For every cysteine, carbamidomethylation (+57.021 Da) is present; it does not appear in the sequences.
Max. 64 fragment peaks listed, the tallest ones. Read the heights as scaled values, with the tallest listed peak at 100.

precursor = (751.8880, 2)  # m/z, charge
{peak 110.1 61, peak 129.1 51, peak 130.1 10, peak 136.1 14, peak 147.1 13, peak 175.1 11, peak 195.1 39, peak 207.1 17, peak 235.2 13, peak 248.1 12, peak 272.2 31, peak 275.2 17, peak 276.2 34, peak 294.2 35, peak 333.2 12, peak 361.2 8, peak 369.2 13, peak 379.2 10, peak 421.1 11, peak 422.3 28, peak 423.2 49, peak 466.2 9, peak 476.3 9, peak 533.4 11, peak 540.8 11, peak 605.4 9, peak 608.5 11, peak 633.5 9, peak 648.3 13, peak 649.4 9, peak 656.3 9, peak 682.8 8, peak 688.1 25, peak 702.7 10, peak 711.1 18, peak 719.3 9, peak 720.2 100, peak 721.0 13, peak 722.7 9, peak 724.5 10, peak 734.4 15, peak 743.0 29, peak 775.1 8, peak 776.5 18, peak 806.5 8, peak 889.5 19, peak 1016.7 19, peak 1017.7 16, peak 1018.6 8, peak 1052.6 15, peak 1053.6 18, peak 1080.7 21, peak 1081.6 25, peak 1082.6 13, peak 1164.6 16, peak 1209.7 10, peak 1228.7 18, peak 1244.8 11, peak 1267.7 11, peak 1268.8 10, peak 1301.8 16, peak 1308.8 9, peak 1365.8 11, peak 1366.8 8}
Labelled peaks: 147.1 -> y1 +K, 275.2 -> y2 +K, 422.3 -> y3 +F, 608.5 -> y5 +SV, 1080.7 -> y9, 540.8 -> y9++, 1209.7 -> y10 +E, 1308.8 -> y11 +V, 1365.8 -> y12 +G, 195.1 -> b2 +HG, 294.2 -> b3 +V, 423.2 -> b4 +E, 633.5 -> b6 +PI, 1081.6 -> b10, 1228.7 -> b11 +F, 129.1 -> y1-H2O, 276.2 -> b3-H2O, 1053.6 -> a10, 605.4 -> y10++ or a6, 743.0 -> parent-H2O++, 1082.6 -> b10 M+1, 1366.8 -> y12 M+1
Assignment: HGVEPIM[Oxidation]DSVFKK
Probability correct: 99%
Other contenders: none close
Molecular formula: C67H107N17O20S; Intensity explained: 41%; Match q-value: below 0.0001; Taxon: Toxoplasma gondii

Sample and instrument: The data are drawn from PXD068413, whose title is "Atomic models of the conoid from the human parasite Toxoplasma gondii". The sample analysed here came from Toxoplasma gondii. Proteolytic enzyme: trypsin. Note that the instrument was Orbitrap Eclipse. Fragments were measured at unit resolution, so match them within 0.5 m/z.